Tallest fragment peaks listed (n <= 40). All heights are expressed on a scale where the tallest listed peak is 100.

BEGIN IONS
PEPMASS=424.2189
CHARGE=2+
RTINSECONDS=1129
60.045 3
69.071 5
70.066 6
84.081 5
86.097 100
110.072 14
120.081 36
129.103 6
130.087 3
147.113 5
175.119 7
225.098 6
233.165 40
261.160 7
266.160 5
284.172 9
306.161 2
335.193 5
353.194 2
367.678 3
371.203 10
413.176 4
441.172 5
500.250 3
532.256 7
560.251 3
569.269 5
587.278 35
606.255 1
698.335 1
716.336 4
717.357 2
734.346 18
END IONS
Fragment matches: y_1 = 147.113, y_2 = 284.172, y_3 = 371.203, y_4 = 500.250, y_5 = 587.278, y_6 = 734.346, y_6^2+ = 367.678, b_2 = 261.160, y_1-18 = 129.103, y_1-17 = 130.087, y_2-18 = 266.160, y_3-18 = 353.194, y_5-18 = 569.269, y_6-18 = 716.336, a_2 = 233.165, internal SH = 225.098, internal SESH = 441.172, imm(S) = 60.045, imm(K-17) = 84.081, imm(L/I) = 86.097, imm(H) = 110.072, imm(F) = 120.081
Top hit: IFSESHK 0.99
Mods: none; Elemental formula: C38H58N10O12; Calculated mass: 846.4236 Da; Explained intensity: 88%; Backbone bonds with an ion: 6 of 6; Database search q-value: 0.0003; Neutral mass: 846.423 Da

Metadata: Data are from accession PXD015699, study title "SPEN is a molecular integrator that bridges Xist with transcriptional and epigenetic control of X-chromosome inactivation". Material from Mus musculus was analysed. Recorded for this sample: material: nuclear extract; extract: GFP-trap immunoprecipitate. The protein sample was treated with trypsin for digestion. The instrument in this experiment was Q Exactive HF-X; ions were fragmented by HCD.